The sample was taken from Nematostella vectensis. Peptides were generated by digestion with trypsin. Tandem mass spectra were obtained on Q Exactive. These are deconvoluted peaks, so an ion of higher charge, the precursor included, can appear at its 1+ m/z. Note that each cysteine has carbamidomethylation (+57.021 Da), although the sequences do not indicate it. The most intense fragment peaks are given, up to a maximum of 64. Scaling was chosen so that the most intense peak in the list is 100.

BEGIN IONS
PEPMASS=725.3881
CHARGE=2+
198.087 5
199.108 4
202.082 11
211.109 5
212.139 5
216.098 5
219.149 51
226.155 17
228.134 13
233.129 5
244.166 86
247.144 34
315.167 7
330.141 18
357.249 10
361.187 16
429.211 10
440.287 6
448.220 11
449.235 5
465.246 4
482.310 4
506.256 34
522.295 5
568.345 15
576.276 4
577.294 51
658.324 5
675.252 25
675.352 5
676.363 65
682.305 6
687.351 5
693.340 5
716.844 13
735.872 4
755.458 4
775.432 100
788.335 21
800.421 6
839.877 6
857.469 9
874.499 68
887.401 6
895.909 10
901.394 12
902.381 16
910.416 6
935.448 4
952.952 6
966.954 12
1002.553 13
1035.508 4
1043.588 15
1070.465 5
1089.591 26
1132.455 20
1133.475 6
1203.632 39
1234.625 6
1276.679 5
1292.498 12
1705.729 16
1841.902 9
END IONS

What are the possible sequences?
FVNSQVVVAGGSGTK [0.99]

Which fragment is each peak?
{"449.235": "y5", "506.256": "y6", "577.294": "y7", "676.363": "y8", "775.432": "y9", "874.499": "y10", "1002.553": "y11", "1089.591": "y12", "1203.632": "y13", "247.144": "b2", "361.187": "b3", "448.220": "b4", "576.276": "b5", "675.352": "b6", "857.469": "y10-NH3", "658.324": "b6-NH3", "219.149": "a2", "198.087": "SQ-H2O internal", "202.082": "NS internal", "216.098": "SQ internal", "228.134": "QV internal", "315.167": "SQV internal", "330.141": "NSQ internal", "429.211": "VNSQ internal"}

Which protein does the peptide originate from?
Uncharacterized protein (NEMVEDRAFT_v1g248723, A7T527), residues 368 to 382 (shared; other genes: 1).

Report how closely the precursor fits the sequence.
Computed m/z 725.3884, giving -0.5 ppm error.